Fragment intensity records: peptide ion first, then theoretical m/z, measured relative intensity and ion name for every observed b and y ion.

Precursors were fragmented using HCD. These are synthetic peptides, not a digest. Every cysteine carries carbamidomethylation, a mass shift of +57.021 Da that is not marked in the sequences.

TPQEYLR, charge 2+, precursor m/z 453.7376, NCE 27
175.119 6 y1
199.108 7 b2
288.203 4 y2
354.687 3 y5^2+
403.214 100 y6^2+
451.266 10 y3
456.209 1 b4
580.309 20 y4
708.367 30 y5
805.420 7 y6

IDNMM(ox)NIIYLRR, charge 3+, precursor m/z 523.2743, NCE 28
175.119 2 y1
229.118 13 b2
343.161 3 b3
474.293 4 y7^2+
547.811 12 y8^2+
613.331 13 y9^2+
670.352 62 y10^2+
727.866 100 y11^2+

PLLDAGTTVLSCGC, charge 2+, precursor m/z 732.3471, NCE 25
179.048 100 y1
211.144 8 b2
236.070 80 y2
324.228 7 b3
396.101 78 y3
439.255 27 b4
483.133 82 y4
510.292 16 b5
596.217 95 y5
668.361 11 b7
695.285 18 y6
769.409 17 b8
796.333 10 y7
868.477 41 b9
981.562 44 b10
1068.594 16 b11
1285.646 14 b13

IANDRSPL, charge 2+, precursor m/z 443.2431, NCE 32
185.128 16 b2
229.155 10 y2
299.171 1 b3
316.187 1 y3
472.288 12 y4
570.299 5 b5
587.315 10 y5
657.331 5 b6
701.358 85 y6
754.384 2 b7
772.395 100 y7

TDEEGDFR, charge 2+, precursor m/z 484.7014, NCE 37
175.119 12 y1
217.082 32 b2
322.187 100 y2
346.124 3 b3
437.214 3 y3
494.236 20 y4
623.278 19 y5
752.321 21 y6
867.348 10 y7

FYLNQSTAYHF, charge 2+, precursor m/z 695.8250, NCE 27
166.086 7 y1
303.145 32 y2
311.139 100 b2
424.223 13 b3
427.196 2 y7^2+
466.208 16 y3
484.217 5 y8^2+
537.246 14 y4
538.266 9 b4
540.759 7 y9^2+
613.285 3 b10^2+
622.291 7 y10^2+
638.293 22 y5
666.325 7 b5
725.325 54 y6
753.357 1 b6
853.384 26 y7
967.427 83 y8
1080.511 85 y9
1243.574 7 y10

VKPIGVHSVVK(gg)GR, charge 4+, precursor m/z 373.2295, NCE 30
175.119 22 y1
228.171 33 b2
232.140 66 y2
237.643 2 y3^2+
332.530 4 y8^3+
366.232 3 b7^2+
389.232 2 y10^3+
409.748 7 b8^2+
421.582 19 y11^3+
439.266 2 b12^3+
448.757 67 y7^2+
474.278 60 y3
495.329 6 b5
498.291 71 y8^2+
526.802 59 y9^2+
573.347 100 y4
583.344 56 y10^2+
631.870 7 y11^2+
672.415 48 y5
759.447 80 y6
896.506 12 y7
995.574 5 y8
1052.596 2 y9